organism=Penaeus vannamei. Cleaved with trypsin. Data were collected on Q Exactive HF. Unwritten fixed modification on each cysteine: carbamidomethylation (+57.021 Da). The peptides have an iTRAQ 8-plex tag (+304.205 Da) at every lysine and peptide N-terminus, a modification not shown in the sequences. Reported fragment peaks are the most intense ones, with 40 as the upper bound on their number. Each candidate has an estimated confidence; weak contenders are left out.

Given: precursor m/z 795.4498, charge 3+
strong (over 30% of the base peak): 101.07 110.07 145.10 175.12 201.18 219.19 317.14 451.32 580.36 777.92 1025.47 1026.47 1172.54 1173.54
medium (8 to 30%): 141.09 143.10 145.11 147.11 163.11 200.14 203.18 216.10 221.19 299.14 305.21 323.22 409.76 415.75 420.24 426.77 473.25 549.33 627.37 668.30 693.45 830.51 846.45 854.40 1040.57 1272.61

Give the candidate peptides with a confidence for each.
KDSSAVGWDHIEK (confident)

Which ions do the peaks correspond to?
110.07 = imm(H), 415.75 = y4++, 426.77 = b2++, 451.32 = y1, 549.33 = b5++, 580.36 = y2, 627.37 = b7++, 693.45 = y3, 777.92 = b9++, 830.51 = y4, 846.45 = b10++

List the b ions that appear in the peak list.
b2, b5, b7, b9 and b10.